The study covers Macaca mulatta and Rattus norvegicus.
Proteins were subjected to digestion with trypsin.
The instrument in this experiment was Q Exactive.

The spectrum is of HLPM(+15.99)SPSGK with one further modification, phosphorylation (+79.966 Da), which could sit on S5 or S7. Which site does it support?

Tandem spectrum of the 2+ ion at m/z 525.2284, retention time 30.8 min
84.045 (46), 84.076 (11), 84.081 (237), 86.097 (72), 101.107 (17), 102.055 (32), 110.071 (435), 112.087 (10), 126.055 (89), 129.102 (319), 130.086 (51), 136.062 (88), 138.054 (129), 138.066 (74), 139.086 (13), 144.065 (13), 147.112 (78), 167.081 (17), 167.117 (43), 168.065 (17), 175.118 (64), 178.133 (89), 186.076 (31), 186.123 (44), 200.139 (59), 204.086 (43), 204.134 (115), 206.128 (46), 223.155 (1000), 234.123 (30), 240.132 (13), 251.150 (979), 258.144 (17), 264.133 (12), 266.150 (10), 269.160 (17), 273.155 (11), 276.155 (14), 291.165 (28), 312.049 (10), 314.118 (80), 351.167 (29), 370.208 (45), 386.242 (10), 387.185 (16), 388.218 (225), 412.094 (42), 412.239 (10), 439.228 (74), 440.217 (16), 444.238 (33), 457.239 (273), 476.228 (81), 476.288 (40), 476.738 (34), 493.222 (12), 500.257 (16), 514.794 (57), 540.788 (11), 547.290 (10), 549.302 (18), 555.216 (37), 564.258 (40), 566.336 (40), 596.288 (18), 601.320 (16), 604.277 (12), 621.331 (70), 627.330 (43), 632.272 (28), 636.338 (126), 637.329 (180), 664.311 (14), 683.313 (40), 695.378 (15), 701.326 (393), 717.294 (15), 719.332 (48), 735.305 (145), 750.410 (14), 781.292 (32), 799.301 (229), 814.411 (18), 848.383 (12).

It is S5, and not S7, that fits y3 at 291.165 and y4 at 388.218. Result: site S5, HLPM(+15.99)S(+79.97)PSGK.

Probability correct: 0.99
Fragment annotation: a2 (223.155) | b2 (251.150) | Imm-H (110.071) | y7-H3PO4 (701.326) | y1-H2O (129.102) | y5-H3PO4 (457.239) | Imm-K-NH3 (84.081) | y7 (799.301) | y4 (388.218) | y7-CH4SO (735.305) | y2 (204.134) | y1 (147.112) | Imm-L/I (86.097) | y1-NH3 (130.086) | y4-H2O (370.208) | y2-H2O (186.123) | int(PM(+15.99)S(+79.97)) (412.094) | b5-H3PO4 (564.258) | y5 (555.216) | y7-H2O (781.292) | y7-H3PO4++ (351.167) | y3 (291.165) | y8-H3PO4 (814.411) | Imm-K (101.107) | y8-CH4SO (848.383) | y6-H3PO4 (604.277) | y3-H2O (273.155)